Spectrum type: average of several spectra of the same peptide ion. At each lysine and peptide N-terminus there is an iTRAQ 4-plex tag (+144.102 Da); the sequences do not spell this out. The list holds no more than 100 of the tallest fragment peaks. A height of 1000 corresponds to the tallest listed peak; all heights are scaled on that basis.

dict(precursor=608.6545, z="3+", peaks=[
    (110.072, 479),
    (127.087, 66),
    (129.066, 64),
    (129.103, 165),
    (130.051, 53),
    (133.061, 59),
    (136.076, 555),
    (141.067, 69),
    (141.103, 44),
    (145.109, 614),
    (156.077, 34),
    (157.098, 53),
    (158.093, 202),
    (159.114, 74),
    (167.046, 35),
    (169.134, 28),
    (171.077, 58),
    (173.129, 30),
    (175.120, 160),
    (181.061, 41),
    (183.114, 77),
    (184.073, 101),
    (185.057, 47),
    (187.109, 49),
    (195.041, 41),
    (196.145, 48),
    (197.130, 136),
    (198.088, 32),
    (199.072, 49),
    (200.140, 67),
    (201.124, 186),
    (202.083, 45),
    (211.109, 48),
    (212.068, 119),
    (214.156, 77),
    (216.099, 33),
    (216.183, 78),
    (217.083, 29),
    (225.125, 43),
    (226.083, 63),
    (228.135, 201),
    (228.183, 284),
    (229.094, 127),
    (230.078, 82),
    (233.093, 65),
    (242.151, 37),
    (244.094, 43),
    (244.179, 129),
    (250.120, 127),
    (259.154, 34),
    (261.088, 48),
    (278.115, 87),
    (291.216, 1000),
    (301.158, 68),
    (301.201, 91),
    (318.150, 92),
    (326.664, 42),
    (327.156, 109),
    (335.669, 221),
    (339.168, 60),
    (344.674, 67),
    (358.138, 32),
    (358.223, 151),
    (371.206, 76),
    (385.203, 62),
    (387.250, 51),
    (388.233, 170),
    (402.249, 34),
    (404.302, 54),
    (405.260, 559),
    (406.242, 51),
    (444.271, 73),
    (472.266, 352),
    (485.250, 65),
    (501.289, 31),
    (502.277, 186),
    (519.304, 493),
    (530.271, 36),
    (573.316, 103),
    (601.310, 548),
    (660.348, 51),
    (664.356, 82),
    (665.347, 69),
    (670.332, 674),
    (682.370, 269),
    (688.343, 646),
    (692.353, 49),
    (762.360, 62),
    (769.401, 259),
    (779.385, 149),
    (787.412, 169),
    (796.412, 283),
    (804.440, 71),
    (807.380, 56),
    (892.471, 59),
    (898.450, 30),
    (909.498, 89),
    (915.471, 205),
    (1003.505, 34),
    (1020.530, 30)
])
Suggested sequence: VNNESVQINYNNK - almost certain, 99%
PTMs: only the fixed ones; Chemical formula: C72[13C]6H126N22[15N]2O26; Backbone bonds with an ion: 12 of 12; Residues the ladder does not order: none
What each peak is:
291.216  y(1)
670.332  b(5)-H2O
688.343  b(5)
145.109  cleaved tag
405.260  y(2)
136.076  Y immonium
601.310  b(4)
519.304  y(3)
472.266  b(3)
796.412  y(5)
682.370  y(4)
769.401  b(6)-H2O
915.471  b(7)
228.135  int VQ
502.277  y(3)-NH3
388.233  y(2)-NH3
787.412  b(6)
358.223  b(2)
779.385  y(5)-NH3
244.179  b(1)
250.120  int NY-CO
229.094  int NN
573.316  a(4)
909.498  y(6)
278.115  int NY
664.356  y(4)-H2O
216.183  a(1)
214.156  int QI-CO
159.114  int SV-CO
444.271  a(3)
665.347  y(4)-NH3
200.140  int VQ-CO
226.083  int NE-H2O
892.471  y(6)-NH3
387.250  y(2)-H2O
660.348  a(5)
199.072  int ES-H2O
187.109  int SV
244.094  int NE
242.151  int QI
216.099  int NE-CO
358.138  int NNE
501.289  y(3)-H2O
1020.530  y(7)-NH3
898.450  b(7)-NH3
217.083  int ES

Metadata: The sample originates from Plasmodium falciparum. MS/MS fragmentation: HCD.